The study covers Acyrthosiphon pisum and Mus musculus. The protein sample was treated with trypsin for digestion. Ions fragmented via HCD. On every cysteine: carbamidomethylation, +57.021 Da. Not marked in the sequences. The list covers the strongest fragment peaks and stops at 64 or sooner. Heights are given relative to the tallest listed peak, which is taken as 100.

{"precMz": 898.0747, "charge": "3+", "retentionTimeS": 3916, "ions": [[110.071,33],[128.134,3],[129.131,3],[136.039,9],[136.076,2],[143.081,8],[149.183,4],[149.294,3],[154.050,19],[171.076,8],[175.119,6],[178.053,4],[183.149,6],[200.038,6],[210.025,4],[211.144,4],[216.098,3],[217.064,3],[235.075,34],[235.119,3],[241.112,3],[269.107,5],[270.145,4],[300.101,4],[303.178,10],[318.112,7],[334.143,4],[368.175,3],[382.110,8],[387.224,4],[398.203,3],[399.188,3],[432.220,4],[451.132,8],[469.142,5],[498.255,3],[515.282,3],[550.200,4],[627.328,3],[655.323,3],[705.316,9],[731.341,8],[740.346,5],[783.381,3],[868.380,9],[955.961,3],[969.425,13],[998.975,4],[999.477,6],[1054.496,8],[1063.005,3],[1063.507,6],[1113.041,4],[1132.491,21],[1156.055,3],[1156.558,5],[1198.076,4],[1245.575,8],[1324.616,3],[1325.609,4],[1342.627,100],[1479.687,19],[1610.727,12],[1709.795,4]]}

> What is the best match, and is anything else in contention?
SM(ox)M(ox)SVQSSLVMHPIYTYGSEEQR
Probability: 0.99
Close rivals: none found

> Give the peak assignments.
175.119	y(1)
303.178	y(2)
432.220	y(3)
705.316	y(6)
868.380	y(7)
969.425	y(8)
1132.491	y(9)
1245.575	y(10)
1342.627	y(11)
1479.687	y(12)
740.346	y(12)^2
1610.727	y(13)
1709.795	y(14)
998.975	y(17)^2
1063.005	y(18)^2
1156.055	y(20)^2
235.075	b(2)
382.110	b(3)
469.142	b(4)
1324.616	y(11)-18
1325.609	y(11)-17
731.341	y(12)-18^2
1054.496	y(18)-17^2
171.076	b(2)-64
217.064	b(2)-18
318.112	b(3)-64
451.132	b(4)-18
550.200	b(5)-18
183.149	int. PI-28
211.144	int. PI
216.098	int. QS
235.119	int. HP
241.112	int. MH-28
269.107	int. MH
334.143	int. M(ox)SV
368.175	int. VMH
387.224	int. SSLV
110.071	immonium H
136.076	immonium Y
999.477	y(17)^2 M+1
1063.507	y(18)^2 M+1
1156.558	y(20)^2 M+1

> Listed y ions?
y1, y2, y3, y6, y7, y8, y9, y10, y11, y12, y13, y14, y17, y18 and y20.